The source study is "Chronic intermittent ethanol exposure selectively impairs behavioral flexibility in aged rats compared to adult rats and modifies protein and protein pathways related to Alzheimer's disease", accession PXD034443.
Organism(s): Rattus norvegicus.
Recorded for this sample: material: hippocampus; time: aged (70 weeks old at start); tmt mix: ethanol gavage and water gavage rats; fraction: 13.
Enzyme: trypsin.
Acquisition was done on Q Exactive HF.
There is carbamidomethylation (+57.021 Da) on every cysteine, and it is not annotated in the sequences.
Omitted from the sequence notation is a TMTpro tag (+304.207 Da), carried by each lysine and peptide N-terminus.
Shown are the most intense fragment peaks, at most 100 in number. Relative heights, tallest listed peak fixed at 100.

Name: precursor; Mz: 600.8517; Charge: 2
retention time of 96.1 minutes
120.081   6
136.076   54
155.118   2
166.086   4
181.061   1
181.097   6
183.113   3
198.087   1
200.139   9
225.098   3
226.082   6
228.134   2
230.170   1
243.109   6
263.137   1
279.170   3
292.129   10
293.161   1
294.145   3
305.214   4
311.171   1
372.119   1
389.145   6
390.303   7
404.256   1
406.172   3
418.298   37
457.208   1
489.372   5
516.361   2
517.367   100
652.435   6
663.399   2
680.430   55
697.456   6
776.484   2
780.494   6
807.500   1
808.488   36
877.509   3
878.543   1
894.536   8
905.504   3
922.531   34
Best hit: LVYQNIF, probability 98%
Modifications: only the fixed ones
Formula: C52[13C]7H90N10[15N]2O14
Bonds covered: 6 of 6
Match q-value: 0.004
Termini: one end was not made by the enzyme
Residues the ladder does not order: none
Assigned peaks: b(2)+ = 517.367; b(3)+ = 680.430; imm. Y = 136.076; b(1)+ = 418.298; b(4)+ = 808.488; b(5)+ = 922.531; internal-YQ = 292.129; internal-NI-CO = 200.139; a(5)+ = 894.536; a(1)+ = 390.303; a(3)+ = 652.435; imm. F = 120.081; a(4)+ = 780.494; internal-QN = 243.109; a(2)+ = 489.372; y(1)+ = 166.086; whole tag = 305.214; b(5)-NH3+ = 905.504; internal-YQN = 406.172; y(2)+ = 279.170; internal-NI = 228.134; internal-VY = 263.137